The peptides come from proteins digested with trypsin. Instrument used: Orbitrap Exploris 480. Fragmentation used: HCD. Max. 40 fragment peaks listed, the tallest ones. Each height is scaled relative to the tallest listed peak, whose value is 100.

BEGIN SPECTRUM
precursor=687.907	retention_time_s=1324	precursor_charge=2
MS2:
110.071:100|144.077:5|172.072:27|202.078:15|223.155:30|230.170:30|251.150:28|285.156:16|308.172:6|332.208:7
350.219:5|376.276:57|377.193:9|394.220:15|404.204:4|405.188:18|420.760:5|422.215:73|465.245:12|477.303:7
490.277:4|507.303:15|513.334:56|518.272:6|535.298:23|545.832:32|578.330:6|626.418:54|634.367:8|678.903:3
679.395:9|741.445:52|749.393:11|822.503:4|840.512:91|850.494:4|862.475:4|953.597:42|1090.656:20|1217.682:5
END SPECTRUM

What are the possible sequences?
NGIHIVDLHK(tmt)
Est. probability: 0.99

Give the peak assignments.
110.071 -> Imm-H, 840.512 -> y5, 422.215 -> b4, 376.276 -> y1, 513.334 -> y2, 626.418 -> y3, 741.445 -> y4, 953.597 -> y6, 545.832 -> y7 2+, 223.155 -> internal-IH-CO, 230.170 -> cleaved tag, 251.150 -> internal-IH, 172.072 -> b2, 535.298 -> b5, 1090.656 -> y7, 405.188 -> b4-NH3, 285.156 -> b3, 394.220 -> a4, 507.303 -> a5, 465.245 -> internal-HIVD, 749.393 -> b7, 679.395 -> precursor-NH3 2+, 634.367 -> b6, 477.303 -> y6 2+, 518.272 -> b5-NH3, 308.172 -> internal-GIH, 144.077 -> a2, 420.760 -> y5 2+, 350.219 -> internal-HIV, 862.475 -> b8, 822.503 -> y5-H2O, 404.204 -> b4-H2O, 678.903 -> precursor-H2O 2+

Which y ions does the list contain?
y1, y2, y3, y4, y5, y6 and y7.

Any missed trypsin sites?
Missed cleavages: none.